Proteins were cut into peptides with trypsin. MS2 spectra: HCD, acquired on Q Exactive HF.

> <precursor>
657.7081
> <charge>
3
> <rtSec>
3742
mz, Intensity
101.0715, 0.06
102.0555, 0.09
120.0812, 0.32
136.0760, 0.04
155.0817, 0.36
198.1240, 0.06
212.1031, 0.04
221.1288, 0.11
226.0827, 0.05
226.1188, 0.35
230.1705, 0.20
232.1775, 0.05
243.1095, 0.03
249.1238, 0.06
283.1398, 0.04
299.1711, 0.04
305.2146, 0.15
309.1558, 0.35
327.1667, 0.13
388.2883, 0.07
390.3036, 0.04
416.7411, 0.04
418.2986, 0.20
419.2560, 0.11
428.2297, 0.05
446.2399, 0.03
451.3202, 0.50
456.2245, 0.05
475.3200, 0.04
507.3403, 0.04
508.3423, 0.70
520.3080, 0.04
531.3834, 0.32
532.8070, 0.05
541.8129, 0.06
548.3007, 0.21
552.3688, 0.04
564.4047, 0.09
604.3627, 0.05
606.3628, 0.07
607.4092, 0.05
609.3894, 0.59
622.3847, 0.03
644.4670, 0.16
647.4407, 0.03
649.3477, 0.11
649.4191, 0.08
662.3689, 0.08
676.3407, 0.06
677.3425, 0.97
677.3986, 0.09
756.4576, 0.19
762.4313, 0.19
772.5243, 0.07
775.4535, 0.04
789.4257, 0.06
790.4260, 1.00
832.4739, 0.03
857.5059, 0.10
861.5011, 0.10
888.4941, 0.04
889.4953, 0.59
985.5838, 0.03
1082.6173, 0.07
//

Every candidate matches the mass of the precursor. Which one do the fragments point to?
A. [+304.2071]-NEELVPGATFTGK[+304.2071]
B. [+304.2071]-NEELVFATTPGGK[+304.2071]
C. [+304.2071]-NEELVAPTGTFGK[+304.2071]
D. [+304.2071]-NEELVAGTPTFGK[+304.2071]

A, sequence [+304.2071]-NEELVPGATFTGK[+304.2071].

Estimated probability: 99%
What each peak is:
790.4260  b4+
677.3425  b3+
508.3423  y2+
889.4953  b5+
609.3894  y3+
451.3202  y1+
155.0817  int. PG
226.1188  int. PGA
120.0812  imm(F)
548.3007  b2+
756.4576  y4+
762.4313  a4+
305.2146  tag ion
327.1667  int. PGAT
221.1288  int. TF-CO
419.2560  b1+
649.3477  a3+
861.5011  a5+
857.5059  y5+
102.0555  imm(E)
1082.6173  y8+
541.8129  y8++
249.1238  int. TF
532.8070  y8-H2O++
520.3080  a2+
Further peaks fit a co-eluting peptide: [+304.2071]-VEELGSSSVAVVGK[+304.2071] (3+, m/z 657.05): y3+ 607.4092, b3+ 662.3689, b4+ 775.4535, b5+ 832.4739